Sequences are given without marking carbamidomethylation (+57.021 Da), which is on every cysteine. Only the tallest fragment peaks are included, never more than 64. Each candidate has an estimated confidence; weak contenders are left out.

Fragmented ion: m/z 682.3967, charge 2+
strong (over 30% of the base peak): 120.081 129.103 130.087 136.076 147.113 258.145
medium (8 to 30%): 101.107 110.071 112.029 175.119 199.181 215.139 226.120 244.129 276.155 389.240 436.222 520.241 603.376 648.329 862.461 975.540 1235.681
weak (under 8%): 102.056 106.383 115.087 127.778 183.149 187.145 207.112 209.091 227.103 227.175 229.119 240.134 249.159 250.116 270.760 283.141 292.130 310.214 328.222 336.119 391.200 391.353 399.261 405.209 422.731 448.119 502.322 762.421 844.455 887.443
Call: KDGYALITLLEK
Match confidence: 0.99
Other contenders: none
Mods: none | Chemical formula: C63H106N14O19 | Theoretical neutral mass: 1362.7759 Da | Explained intensity: 75% | Cleavages seen: 8 of 11 | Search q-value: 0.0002 | Order not fixed by the main ion series: G3-L6
Ion assignments:
* 147.11 = y1
* 276.16 = y2
* 389.24 = y3
* 502.32 = y4
* 603.38 = y5
* 1235.68 = y11
* 244.13 = b2
* 648.33 = b6
* 862.46 = b8
* 975.54 = b9
* 129.10 = y1-H2O
* 130.09 = y1-NH3
* 258.15 = y2-H2O
* 226.12 = b2-H2O
* 227.10 = b2-NH3
* 283.14 = b3-H2O
* 844.46 = b8-H2O
* 422.73 = b8-H2O(2+)
* 101.11 = a1
* 187.15 = int. IT-CO
* 199.18 = int. LI-CO
* 215.14 = int. IT
* 227.18 = int. LI
* 292.13 = int. GYA
* 310.21 = int. LIT-H2O
* 328.22 = int. LIT
* 336.12 = int. DGY
* 399.26 = int. ALIT
* 405.21 = int. GYAL
* 102.06 = imm. E
* 136.08 = imm. Y

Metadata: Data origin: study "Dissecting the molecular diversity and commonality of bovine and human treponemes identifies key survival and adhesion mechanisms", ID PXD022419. Experimental condition: organism: Treponema pedis; material: cell pellet. Protein cleavage by trypsin. MS instrument: Q Exactive.